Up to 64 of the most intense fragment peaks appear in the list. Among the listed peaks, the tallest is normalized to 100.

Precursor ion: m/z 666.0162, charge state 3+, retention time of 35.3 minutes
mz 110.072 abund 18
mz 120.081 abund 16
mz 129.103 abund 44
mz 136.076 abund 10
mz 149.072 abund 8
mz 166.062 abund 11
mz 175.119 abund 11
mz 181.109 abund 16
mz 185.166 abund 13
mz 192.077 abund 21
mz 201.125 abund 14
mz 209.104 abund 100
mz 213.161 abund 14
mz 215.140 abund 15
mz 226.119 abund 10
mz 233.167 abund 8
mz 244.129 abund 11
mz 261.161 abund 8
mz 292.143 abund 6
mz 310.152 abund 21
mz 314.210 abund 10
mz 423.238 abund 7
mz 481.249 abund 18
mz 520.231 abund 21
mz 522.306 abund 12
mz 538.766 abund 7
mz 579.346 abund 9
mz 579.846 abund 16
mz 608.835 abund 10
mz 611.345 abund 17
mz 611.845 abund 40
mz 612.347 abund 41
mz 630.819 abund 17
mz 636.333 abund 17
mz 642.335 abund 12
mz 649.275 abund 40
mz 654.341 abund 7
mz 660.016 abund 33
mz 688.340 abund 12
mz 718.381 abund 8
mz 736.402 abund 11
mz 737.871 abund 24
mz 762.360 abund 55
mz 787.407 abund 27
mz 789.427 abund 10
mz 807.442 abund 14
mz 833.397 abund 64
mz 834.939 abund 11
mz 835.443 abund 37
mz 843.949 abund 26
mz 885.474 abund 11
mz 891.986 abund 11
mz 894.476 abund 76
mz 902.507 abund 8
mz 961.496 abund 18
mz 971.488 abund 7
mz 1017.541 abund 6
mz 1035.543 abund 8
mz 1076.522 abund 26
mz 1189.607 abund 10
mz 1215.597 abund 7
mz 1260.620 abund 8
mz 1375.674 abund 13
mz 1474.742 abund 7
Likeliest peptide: AAR(me)GGFTNATDLAD(me)YLVGR, very low
Measured neutral mass: 1995.027 Da
Annotation: 120.081 immonium F | 136.076 immonium Y | 175.119 y1 | 481.249 b10++ | 538.766 b11++ | 630.819 b13++ | 642.335 y18+++ | 660.016 precursor-H2O+++ | 718.381 y6-H2O | 736.402 y6 | 789.427 y7-H2O | 807.442 y7 | 902.507 y8-H2O | 961.496 b10 | 1017.541 y9-H2O | 1035.543 y9 | 1076.522 b11 | 1189.607 b12 | 1260.620 b13

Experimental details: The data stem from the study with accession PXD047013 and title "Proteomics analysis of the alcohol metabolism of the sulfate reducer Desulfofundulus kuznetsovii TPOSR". Taxon: Desulfofundulus sp. TPOSR. The digestion used trypsin. The instrument in this experiment was Orbitrap Exploris 480; ions were fragmented by HCD.